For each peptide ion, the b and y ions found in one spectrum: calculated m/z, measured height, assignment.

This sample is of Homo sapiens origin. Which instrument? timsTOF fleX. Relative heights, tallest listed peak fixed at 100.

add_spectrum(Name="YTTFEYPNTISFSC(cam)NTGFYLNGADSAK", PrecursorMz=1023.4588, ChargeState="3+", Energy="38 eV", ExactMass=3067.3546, moz=[548.267,662.310,759.338,775.394,805.340,919.904,938.458,1142.548,1214.050,1230.568,1243.595], I=[9,100,80,21,59,49,53,43,49,58,29], assignment=["y6","y7","y14++","y8","b6","y17++","y9","y11","y22++","b10","y12"])

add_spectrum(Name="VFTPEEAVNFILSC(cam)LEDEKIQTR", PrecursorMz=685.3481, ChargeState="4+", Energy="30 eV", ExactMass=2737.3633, moz=[247.144,348.192,387.727,646.319,689.835,703.330,746.377,774.367,802.919,873.435,876.453,889.474,933.475,987.478,1018.516,1018.528,1134.547,1196.097], I=[40,13,53,53,59,30,100,37,40,34,37,13,29,24,25,5,27,23], assignment=["b2","b3","y6++","y10++","y11++","b6","y12++","b7","y13++","b8","y14++","y7","y15++","b9","y8","y17++","b10","y20++"])

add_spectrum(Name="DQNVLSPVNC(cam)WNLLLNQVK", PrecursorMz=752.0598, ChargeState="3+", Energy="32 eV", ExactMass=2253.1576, moz=[244.093,358.136,374.240,457.204,488.283,564.332,570.288,601.367,644.348,657.320,701.369,714.451,799.430,827.535,842.946,853.441,899.488,941.578,949.022,967.484,1127.515,1127.657,1287.688], I=[74,36,38,78,48,100,65,44,53,61,57,45,83,50,67,24,55,21,55,38,7,27,26], assignment=["b2","b3","y3","b4","y4","y9++","b5","y5","y10++","b6","y11++","y6","y13++","y7","y14++","b8","y15++","y8","y16++","b9","b10","y9","y10"])